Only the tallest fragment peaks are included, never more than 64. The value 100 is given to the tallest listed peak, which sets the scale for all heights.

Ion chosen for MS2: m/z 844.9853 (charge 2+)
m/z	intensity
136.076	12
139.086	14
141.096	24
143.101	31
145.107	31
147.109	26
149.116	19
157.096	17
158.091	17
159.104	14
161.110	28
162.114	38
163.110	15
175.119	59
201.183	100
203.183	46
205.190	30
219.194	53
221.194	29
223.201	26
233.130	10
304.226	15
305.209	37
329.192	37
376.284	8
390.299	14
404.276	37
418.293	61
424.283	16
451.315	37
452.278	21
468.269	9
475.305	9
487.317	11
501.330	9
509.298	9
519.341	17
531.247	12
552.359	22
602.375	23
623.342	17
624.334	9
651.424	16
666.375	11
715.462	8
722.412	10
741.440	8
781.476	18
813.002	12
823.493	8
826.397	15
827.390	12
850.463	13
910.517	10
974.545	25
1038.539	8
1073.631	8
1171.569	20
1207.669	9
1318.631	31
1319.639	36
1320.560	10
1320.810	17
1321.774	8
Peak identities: y1 +K(itraq8) at 451.315, y2 +T at 552.359, y3 +V at 651.424, y6 +SGD at 910.517, b1 +(itraq8)-L at 418.293, b2 +T at 519.341, b3 +M(ox) at 666.375, b7 at 1038.539, y9-CH4SO at 1207.669, b2-H2O at 501.330, b3-CH4SO at 602.375, b4-CH4SO at 715.462, b7-CH4SO at 974.545, a1 at 390.299, intact tag at 305.209
Best hit: (itraq8)-LTM(ox)ISGDVTK(itraq8)
Probability correct: 99%
Theoretical neutral mass: 1687.9640 Da; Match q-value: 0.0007; Species: Phaeodactylum tricornutum; Precursor neutral mass: 1687.956 Da; Stretches of unproven order: S5-D7

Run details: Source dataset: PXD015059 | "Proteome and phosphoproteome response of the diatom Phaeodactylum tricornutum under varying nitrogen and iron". This sample is of Phaeodactylum tricornutum origin. Conditions of this sample: material: cells. Cleaved with trypsin. Acquisition instrument: LTQ Orbitrap Velos.